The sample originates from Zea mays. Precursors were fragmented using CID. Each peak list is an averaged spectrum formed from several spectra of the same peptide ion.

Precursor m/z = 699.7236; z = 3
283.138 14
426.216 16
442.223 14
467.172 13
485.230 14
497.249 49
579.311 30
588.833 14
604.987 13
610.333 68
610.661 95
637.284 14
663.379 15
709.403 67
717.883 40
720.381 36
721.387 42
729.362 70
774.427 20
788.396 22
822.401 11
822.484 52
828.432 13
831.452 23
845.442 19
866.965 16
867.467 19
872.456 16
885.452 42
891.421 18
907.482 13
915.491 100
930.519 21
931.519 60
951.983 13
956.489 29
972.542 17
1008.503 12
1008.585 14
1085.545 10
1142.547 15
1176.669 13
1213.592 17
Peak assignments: y3 = 426.216, y4 = 497.249, y5 = 610.333, y6 = 709.403, y7 = 822.484, y9 = 1008.585, y11 = 1176.669, y11 2+ = 588.833, y14 2+ = 717.883, y15 2+ = 774.427, y16 2+ = 831.452, y17 2+ = 866.965, y18 2+ = 915.491, y18 3+ = 610.661, b7 = 663.379, int(PAN) = 283.138, y17 2+ 13C = 867.467
Candidate sequences:
1. GPIPANLGNSPASVLVLAHNR, almost certain, 99%
Molecular formula: C92H153N29O27 | Theoretical neutral mass: 2096.1491 Da | Intensity explained: 52% | Backbone bonds with an ion: 12 of 20 | Order taken from the database: G1-I3, G8-S10, P11-A12, S13-V14, H19-R21